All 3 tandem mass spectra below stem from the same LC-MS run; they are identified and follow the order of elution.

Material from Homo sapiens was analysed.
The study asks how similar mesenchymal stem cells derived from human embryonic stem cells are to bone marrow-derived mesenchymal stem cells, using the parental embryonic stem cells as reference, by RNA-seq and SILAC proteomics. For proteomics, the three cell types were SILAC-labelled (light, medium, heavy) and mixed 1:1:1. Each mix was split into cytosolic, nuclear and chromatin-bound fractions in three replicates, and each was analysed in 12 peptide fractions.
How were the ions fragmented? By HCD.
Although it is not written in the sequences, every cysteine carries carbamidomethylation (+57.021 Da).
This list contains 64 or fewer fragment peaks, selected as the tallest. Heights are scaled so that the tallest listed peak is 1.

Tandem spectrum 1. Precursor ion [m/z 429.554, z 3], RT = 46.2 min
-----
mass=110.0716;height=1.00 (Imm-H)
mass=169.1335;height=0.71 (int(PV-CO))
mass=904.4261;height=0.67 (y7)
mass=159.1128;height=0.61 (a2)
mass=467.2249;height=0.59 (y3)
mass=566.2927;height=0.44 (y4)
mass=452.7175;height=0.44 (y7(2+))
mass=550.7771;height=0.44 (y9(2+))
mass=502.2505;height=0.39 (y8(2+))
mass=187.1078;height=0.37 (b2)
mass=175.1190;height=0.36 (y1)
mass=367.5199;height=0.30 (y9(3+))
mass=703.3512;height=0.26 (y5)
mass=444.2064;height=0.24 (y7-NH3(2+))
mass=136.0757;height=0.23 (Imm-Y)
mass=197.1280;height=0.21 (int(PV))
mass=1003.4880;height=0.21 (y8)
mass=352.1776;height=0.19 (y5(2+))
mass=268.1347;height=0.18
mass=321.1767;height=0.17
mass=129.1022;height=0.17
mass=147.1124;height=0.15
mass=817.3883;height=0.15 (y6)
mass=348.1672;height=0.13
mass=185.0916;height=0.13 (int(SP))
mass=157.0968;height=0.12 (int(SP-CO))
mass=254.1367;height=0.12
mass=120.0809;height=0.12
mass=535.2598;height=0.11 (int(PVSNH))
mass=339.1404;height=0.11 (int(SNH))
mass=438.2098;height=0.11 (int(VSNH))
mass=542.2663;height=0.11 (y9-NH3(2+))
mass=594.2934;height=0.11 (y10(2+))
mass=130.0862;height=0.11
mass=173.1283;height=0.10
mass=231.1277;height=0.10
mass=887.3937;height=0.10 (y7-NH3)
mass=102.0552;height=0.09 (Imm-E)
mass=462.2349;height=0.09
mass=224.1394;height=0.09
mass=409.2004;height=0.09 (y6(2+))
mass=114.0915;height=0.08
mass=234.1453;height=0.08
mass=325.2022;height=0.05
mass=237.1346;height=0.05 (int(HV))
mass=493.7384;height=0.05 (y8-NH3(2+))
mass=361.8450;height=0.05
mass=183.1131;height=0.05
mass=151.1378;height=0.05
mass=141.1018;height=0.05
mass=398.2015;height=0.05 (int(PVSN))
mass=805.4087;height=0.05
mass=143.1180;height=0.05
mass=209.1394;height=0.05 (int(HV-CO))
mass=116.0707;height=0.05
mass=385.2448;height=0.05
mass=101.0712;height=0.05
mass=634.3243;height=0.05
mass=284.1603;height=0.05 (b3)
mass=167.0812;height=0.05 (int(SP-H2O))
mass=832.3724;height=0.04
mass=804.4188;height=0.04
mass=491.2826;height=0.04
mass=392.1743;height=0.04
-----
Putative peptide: VSPVSNHVYER, probability 99%
Intensity explained: 79%

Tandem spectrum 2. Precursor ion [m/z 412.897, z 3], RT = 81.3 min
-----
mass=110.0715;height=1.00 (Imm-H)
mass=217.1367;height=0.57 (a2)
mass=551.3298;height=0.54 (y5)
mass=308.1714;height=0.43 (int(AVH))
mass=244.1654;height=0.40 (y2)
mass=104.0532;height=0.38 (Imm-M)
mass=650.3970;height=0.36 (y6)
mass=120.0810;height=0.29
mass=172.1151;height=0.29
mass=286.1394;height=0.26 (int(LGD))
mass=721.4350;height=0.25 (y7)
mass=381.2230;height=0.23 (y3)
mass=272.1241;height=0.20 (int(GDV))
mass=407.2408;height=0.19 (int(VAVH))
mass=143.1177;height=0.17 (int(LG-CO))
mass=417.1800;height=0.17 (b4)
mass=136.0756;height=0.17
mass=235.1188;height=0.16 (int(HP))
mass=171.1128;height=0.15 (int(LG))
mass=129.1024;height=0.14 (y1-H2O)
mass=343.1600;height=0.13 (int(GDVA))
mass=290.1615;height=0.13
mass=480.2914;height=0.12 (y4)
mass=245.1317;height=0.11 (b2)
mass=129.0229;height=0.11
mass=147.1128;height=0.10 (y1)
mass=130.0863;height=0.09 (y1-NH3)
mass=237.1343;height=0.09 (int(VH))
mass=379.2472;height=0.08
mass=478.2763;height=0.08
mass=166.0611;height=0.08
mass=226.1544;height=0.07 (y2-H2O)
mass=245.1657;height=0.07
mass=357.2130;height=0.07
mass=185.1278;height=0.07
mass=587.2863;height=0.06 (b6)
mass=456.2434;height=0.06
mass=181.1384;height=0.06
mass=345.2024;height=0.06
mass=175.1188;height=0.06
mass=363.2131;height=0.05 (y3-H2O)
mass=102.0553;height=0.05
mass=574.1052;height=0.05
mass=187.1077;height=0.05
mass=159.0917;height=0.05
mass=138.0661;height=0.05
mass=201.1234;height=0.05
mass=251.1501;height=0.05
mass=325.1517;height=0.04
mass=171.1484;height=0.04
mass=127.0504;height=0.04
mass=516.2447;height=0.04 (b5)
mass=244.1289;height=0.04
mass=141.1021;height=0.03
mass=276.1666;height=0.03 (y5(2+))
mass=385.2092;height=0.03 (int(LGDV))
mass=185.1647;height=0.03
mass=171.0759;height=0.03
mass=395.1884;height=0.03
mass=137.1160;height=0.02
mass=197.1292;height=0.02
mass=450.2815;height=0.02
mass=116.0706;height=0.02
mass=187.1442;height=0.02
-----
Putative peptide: MLGDVAVAVHPK, probability 99%
Intensity explained: 73%

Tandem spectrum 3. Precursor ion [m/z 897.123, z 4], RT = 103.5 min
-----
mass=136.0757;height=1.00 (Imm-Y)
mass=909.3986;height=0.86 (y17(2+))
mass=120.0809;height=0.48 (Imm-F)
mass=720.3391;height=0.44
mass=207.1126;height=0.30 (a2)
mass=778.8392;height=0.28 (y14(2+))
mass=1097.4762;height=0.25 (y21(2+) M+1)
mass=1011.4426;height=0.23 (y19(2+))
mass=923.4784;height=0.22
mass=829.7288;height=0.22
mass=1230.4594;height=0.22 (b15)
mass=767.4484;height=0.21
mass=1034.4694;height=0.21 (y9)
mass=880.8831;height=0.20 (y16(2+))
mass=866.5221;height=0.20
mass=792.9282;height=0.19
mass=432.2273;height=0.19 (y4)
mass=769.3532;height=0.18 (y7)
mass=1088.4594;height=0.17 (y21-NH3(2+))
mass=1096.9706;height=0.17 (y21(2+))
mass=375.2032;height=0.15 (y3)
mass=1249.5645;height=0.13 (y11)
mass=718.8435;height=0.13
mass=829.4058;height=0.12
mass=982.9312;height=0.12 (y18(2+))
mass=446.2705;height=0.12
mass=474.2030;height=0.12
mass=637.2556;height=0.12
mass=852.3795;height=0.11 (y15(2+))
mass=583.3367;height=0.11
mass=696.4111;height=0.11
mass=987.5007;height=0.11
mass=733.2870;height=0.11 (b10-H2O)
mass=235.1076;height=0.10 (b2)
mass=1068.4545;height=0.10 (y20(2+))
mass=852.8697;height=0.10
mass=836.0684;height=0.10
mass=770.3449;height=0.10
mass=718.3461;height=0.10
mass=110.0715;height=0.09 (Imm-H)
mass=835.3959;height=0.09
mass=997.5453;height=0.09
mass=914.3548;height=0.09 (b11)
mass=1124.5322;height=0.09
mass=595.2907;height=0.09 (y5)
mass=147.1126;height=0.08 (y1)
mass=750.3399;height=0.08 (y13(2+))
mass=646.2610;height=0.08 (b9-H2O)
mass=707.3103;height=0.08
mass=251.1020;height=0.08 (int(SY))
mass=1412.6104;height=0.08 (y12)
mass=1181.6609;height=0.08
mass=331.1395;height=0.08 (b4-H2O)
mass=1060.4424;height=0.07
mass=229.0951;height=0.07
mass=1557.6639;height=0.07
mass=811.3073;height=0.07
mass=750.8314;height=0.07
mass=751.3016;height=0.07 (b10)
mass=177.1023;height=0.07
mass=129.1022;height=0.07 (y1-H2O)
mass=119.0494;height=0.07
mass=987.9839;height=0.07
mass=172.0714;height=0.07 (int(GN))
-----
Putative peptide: AYGGGGGGSSYGGSDYGNGFGGFGSYSQHQSSYGPMK, probability 99%
Intensity explained: 63%